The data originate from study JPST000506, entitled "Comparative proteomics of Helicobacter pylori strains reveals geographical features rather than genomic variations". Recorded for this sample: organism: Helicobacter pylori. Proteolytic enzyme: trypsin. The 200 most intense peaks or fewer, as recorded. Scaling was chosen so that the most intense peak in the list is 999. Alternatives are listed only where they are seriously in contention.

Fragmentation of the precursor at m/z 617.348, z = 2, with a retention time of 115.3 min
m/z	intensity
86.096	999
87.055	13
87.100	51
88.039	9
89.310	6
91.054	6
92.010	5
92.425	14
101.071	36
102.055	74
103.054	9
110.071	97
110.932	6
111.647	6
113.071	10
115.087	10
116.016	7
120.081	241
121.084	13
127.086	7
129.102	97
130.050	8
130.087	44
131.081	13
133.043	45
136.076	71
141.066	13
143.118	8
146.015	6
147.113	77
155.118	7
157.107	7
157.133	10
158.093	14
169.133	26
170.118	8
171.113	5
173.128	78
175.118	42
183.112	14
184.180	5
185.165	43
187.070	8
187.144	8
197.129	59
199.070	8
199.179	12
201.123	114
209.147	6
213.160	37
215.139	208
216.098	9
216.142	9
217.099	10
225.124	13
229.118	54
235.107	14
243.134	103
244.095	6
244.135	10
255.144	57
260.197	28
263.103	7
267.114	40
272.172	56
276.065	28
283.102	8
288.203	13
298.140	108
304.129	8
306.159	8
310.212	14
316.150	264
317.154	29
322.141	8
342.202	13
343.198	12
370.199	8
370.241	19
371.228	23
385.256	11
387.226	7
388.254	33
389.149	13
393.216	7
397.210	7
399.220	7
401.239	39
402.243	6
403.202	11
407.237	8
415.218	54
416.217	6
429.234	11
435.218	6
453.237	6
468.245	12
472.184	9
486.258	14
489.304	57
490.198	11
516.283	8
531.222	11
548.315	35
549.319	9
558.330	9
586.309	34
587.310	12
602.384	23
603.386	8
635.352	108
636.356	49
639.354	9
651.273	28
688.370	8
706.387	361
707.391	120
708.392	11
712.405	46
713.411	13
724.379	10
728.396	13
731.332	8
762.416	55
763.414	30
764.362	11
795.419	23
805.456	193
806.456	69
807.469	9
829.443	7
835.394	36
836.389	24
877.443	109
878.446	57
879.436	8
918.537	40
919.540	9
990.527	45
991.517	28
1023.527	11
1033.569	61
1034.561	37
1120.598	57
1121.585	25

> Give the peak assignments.
175.118	y1 +R
272.172	y2 +P
385.256	y3 +L
548.315	y4 +Y
635.352	y5 +S
706.387	y6 +A
805.456	y7 +V
918.537	y8 +L
1033.569	y9 +D
1120.598	y10 +S
201.123	b2 +IS
316.150	b3 +D
429.234	b4 +L
157.107	y1-18
158.093	y1-17
255.144	y2-17
688.370	y6-18
183.112	b2-18
298.140	b3-18
173.128	a2
401.239	a4
143.118	internal VA-28
171.113	internal VA
185.165	internal LV-28
213.160	internal LV
229.118	internal DL
304.129	internal ASY-18
322.141	internal ASY
371.228	internal LVAS
399.220	internal DLVA
415.218	internal SDLV
86.096	imm. L/I
88.039	imm. D
136.076	imm. Y
87.100	imm. L/I+i
317.154	b3+i
402.243	a4+i
416.217	internal SDLV+i
549.319	y4+i
636.356	y5+i
707.391	y6+i
708.392	y6+2i
806.456	y7+i
919.540	y8+i

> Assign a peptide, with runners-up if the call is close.
ISDLVASYLPR
Chance of being right: 99%
Probably co-isolated: ELIDC(cam)LTQLK, charge 2, m/z 616.83; its peaks: y1 147.113, b2 243.134, y2 260.197, y3 388.254, y4 489.304, y5 602.384, y6 762.416, y7 877.443, y8 990.527